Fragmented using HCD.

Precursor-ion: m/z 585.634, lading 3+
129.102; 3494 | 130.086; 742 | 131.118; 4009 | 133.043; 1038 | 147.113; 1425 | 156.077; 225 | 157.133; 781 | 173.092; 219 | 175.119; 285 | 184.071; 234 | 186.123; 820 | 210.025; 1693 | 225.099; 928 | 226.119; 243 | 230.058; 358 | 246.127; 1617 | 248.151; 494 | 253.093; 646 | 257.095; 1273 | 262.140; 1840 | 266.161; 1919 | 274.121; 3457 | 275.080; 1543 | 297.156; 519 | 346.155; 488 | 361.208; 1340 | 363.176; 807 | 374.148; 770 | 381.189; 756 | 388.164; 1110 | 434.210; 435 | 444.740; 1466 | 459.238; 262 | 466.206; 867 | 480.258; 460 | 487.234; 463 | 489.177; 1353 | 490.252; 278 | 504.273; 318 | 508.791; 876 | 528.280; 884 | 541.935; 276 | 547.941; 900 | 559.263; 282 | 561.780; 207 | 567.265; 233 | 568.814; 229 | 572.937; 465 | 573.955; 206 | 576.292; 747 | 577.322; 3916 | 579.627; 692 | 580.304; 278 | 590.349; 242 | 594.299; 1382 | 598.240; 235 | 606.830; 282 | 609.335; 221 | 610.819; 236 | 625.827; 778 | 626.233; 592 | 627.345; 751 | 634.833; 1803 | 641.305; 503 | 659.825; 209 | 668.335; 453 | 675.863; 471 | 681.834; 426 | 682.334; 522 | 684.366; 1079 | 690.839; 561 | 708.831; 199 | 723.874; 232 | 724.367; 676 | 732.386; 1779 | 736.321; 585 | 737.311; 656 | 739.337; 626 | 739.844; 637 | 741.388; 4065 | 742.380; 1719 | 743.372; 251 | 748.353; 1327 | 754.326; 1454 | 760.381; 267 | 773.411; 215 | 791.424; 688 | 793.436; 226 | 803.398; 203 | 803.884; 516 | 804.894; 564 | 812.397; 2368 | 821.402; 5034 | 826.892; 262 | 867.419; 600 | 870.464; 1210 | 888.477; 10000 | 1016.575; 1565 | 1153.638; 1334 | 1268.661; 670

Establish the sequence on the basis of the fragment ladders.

The precursor, m/z 585.634 with charge state 3+, has neutral mass 1753.880 Da.

y-ion series, C-terminus onward, starting at 19.018 (water plus a proton):
y1 147.113: +128.095 = K
y2 262.140: +115.027 = D
y3 361.208: +99.068 = V
y5 590.349: +229.141 = perhaps K + T (order unknown)
y7 791.424: +201.075 = perhaps N + S (order unknown)
y8 888.477: +97.053 = P
y9 1016.575: +128.098 = K
y10 1153.638: +137.063 = H
y11 1268.661: +115.023 = maybe D
Delta (MH+ - last y): 486.23 = residues left unassigned

With a proton (1.007) as the starting point, the b ladder from the N-terminus reads:
b2 274.121: +273.114 = perhaps C(+57.02) + L/I, or S + W (order unknown)
b3 388.164: +114.043 = N
b4 487.234: +99.070 = V
b? 867.419: +380.185 = residues left unassigned

These singly charged ions give only part of the sequence: [gap 273.114]NV[gap 115.023]HKP[gap 201.075][gap 229.141]VDK.

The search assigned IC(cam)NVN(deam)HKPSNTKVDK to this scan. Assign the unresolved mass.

273.114 = IC(cam) (calculated 273.115)
115.023 = N(deam) (calculated 115.027)
201.075 = SN (calculated 201.075)
229.141 = TK (calculated 229.143)
Its calculated mass is 1753.878 Da, and the precursor gives 1753.880.

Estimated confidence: confident, 99%
Peak identities: y1-18 = 129.10; y1-17 = 130.09; imm(C(cam)) = 133.04; y1 = 147.11; internal N(deam)H-28 = 225.10; a2 = 246.13; internal N(deam)H = 253.09; y2 = 262.14; internal HK = 266.16; b2 = 274.12; internal C(cam)N = 275.08; y3 = 361.21; internal C(cam)NV = 374.15; internal N(deam)HK = 381.19; b3 = 388.16; b7^2 = 434.21; y8^2 = 444.74; a4 = 459.24; internal NVN(deam)H = 466.21; internal VN(deam)HK = 480.26; b4 = 487.23; internal C(cam)NVN(deam) = 489.18; y9^2 = 508.79; internal PSNTK = 528.28; y14^3 = 547.94; y10^2 = 577.32; precursor-18^3 = 579.63; y5 = 590.35; y11-18^2 = 625.83; internal PSNTKV = 627.35; y11^2 = 634.83; y12^2 = 684.37; y13-18^2 = 732.39; y13^2 = 741.39; y7-18 = 773.41; y7 = 791.42; b14^2 = 804.89; y14-18^2 = 812.40; y14^2 = 821.40; b7 = 867.42; y8-18 = 870.46; y8 = 888.48; y9 = 1016.58; y10 = 1153.64; y11 = 1268.66